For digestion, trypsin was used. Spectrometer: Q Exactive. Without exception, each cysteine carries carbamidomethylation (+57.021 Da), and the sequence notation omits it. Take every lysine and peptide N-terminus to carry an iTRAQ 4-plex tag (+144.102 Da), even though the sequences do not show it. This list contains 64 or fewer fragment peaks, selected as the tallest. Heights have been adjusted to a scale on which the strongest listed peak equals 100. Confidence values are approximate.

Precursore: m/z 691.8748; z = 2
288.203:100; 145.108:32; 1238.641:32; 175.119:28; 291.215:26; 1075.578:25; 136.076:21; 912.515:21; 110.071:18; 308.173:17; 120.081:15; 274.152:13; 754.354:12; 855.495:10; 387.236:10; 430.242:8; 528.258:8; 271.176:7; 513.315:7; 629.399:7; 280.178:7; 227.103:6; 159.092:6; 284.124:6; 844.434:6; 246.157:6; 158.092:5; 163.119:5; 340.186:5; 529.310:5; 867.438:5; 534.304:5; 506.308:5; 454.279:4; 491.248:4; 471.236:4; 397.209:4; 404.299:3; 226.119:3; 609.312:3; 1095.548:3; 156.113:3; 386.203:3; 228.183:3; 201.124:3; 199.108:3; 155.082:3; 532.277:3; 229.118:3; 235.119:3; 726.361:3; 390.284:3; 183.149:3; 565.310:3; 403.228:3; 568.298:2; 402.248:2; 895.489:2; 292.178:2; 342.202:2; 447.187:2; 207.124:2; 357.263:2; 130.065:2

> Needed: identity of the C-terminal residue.
R, that is, arginine.

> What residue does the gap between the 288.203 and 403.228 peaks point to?
The gap amounts to 115.025; the matching residue is aspartate (D) at residue mass 115.027.

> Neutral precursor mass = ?
Neutral mass = 2 × (m/z − 1.00728) = 1381.735 Da.

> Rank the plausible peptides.
YYGPELIDLR (confidence 99%)

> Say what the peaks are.
  175.12 y1
  288.20 y2
  403.23 y3
  629.40 y5
  855.50 y7
  912.52 y8
  1075.58 y9
  308.17 b1
  471.24 b2
  528.26 b3
  754.35 b5
  867.44 b6
  1095.55 b8
  158.09 y1-NH3
  271.18 y2-NH3
  386.20 y3-NH3
  895.49 y8-NH3
  280.18 a1
  726.36 a5
  155.08 int. GP
  199.11 int. PE-CO
  201.12 int. ID-CO
  227.10 int. PE
  229.12 int. ID
  284.12 int. GPE
  340.19 int. PEL
  342.20 int. LID
  397.21 int. GPEL
  447.19 int. YGPE
  568.30 int. PELID
  136.08 immonium Y
  145.11 cleaved tag

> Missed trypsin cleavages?
None present.

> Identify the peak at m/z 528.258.
The peak at m/z 528.258 is b3: the first 3 residues (YYG), charge 1+.